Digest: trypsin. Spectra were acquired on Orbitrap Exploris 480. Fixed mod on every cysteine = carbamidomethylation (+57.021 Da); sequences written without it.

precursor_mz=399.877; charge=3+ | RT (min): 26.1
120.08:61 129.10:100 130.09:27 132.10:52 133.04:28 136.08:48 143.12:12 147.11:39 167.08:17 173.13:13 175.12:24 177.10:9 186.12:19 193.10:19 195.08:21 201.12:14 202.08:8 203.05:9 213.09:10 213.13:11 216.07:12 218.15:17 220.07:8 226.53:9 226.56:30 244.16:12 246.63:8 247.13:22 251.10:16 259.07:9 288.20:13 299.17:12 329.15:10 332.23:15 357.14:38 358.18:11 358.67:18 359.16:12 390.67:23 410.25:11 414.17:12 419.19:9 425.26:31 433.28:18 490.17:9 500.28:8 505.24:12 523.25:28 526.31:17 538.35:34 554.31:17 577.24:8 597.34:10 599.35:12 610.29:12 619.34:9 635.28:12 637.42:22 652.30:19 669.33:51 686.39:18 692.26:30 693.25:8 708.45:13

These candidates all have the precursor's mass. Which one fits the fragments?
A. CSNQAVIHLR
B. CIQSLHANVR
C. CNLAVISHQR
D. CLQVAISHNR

CSNQAVIHLR, labeled A.

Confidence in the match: 99%
Labelled peaks:
m/z 133.04: a1
m/z 175.12: y1
m/z 213.13: y3^2
m/z 220.07: a2
m/z 288.20: y2
m/z 410.25: y7-NH3^2
m/z 425.26: y3
m/z 490.17: b4
m/z 538.35: y4
m/z 637.42: y5
m/z 708.45: y6